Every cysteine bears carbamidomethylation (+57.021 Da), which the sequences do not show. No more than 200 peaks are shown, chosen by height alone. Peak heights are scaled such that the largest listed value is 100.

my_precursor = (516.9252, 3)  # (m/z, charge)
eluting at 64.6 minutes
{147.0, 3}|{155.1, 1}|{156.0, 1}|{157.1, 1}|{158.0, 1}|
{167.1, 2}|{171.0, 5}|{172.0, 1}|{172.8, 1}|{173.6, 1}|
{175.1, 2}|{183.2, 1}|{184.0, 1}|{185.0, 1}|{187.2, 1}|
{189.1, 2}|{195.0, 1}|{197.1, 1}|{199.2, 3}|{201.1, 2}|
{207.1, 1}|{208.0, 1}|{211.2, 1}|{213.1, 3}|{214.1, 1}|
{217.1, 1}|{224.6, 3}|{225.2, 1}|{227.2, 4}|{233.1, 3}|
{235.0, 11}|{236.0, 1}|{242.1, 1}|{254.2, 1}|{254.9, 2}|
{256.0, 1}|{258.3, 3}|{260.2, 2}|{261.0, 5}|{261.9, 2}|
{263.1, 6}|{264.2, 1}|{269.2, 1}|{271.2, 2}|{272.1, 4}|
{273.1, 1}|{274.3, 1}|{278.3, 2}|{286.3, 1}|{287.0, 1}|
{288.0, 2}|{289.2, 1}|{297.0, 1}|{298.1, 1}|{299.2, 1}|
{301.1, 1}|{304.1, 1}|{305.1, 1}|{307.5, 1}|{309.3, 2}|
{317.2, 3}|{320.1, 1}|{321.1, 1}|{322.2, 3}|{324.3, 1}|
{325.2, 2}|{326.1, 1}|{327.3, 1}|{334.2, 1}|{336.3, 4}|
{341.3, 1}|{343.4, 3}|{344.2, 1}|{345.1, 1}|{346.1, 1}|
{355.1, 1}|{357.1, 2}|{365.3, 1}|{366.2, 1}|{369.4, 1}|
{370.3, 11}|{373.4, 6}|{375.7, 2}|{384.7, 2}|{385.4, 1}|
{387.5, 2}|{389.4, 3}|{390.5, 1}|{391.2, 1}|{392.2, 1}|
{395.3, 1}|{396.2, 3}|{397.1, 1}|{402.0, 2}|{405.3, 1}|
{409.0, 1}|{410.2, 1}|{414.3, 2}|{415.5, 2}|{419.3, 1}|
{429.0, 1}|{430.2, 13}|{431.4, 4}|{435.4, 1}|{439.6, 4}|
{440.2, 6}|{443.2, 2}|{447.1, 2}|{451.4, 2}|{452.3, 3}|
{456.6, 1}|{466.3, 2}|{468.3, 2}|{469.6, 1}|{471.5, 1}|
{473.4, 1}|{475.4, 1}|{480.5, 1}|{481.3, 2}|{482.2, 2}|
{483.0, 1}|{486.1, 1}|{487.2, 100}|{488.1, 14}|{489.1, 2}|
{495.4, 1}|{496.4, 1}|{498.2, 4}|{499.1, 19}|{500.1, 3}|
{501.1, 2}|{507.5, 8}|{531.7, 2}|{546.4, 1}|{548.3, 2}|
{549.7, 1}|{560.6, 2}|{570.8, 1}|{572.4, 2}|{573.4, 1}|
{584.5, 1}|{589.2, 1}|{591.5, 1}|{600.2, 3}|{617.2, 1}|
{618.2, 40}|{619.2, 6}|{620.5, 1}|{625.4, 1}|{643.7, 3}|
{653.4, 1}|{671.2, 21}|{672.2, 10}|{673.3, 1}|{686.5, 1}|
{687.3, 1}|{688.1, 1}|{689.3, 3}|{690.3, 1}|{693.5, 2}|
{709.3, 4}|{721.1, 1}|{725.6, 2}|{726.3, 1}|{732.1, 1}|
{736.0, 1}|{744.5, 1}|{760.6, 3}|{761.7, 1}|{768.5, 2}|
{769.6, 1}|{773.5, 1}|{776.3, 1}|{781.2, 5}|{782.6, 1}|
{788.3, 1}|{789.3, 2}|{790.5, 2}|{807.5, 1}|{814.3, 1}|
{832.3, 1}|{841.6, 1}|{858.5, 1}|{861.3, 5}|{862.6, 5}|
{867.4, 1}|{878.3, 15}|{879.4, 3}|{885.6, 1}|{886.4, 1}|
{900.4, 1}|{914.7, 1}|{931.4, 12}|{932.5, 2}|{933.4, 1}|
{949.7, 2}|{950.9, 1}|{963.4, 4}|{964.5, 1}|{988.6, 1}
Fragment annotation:
- y1, 147.0
- a2 or b4-18^2+, 235.0
- b2, 263.1
- a3, 322.2
- b7^2+, 384.7
- y4, 430.2
- y4 M+1, 431.4
- y5 or b4, 487.2
- y6, 618.2
- y6 M+1, 619.2
- y12^2+, 643.7
- b6, 671.2
- b6 M+1, 672.2
- y7, 781.2
- y8, 878.3
- y8 M+1, 879.4
- b8, 931.4
- b8 M+1, 932.5
What it could be:
#1 VYSHIAPYMGGPEK 0.99
Modifications: none
Formula: C71H105N17O20S
Calculated mass: 1547.7442 Da
Intensity explained: 45%
Backbone bonds with an ion: 6 of 13
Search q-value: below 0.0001
Source protein: Guanosine-inosine kinase (gsk, P0AEW8)
Protein positions: 336-349
Taxon: Escherichia coli
Neutral mass: 1547.754 Da
Residues the ladder does not order: V1-Y2, S3-A6, M9-G10, G11-E13

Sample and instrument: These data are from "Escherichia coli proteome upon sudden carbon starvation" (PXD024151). Source organism: Escherichia coli. Sample details: material: cells. The protein sample was treated with trypsin for digestion. The instrument in this experiment was LTQ Orbitrap Elite; ions were fragmented by CID. Expect fragment mass errors of up to 0.5 m/z.